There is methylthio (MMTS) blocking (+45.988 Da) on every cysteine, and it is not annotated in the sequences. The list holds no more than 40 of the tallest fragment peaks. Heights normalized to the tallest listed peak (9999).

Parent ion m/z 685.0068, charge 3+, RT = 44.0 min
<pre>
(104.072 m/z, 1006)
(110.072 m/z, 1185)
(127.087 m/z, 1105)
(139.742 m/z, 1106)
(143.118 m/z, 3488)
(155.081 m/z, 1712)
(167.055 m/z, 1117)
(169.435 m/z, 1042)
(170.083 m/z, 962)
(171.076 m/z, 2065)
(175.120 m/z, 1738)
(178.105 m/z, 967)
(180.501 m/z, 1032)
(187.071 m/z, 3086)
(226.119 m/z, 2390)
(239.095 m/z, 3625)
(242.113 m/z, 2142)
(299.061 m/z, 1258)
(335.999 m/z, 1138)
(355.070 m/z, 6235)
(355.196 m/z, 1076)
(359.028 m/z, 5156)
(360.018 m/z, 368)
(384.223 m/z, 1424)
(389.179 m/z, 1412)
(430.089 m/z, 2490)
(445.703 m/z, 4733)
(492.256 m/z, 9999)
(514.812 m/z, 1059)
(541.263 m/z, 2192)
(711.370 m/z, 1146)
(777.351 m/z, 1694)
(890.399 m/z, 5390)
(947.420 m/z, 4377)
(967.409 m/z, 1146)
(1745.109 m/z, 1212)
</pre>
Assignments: y1 175.120; y4 492.256; y7 777.351; y7++ 389.179; y8 890.399; y8++ 445.703; y9 947.420; b8 711.370; a2 143.118; internal-GP-CO 127.087; internal-GP 155.081; internal-P[+15.9949]G 171.076; internal-GE 187.071; internal-PQ 226.119; internal-P[+15.9949]GA 242.113; internal-LP[+15.9949]GA 355.196; internal-P[+15.9949]GALGE 541.263
Call: GLP[+15.9949]GALGEIGPQGP[+15.9949]P[+15.9949]GDP[+15.9949]GFR
Posterior probability: 35%
Runners-up: another sequence or form [65%]
Observed mass: 2051.999 Da

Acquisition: The sample material stems from Mus musculus. The digest was prepared with trypsin. Measurements were performed with Q Exactive HF-X as the instrument.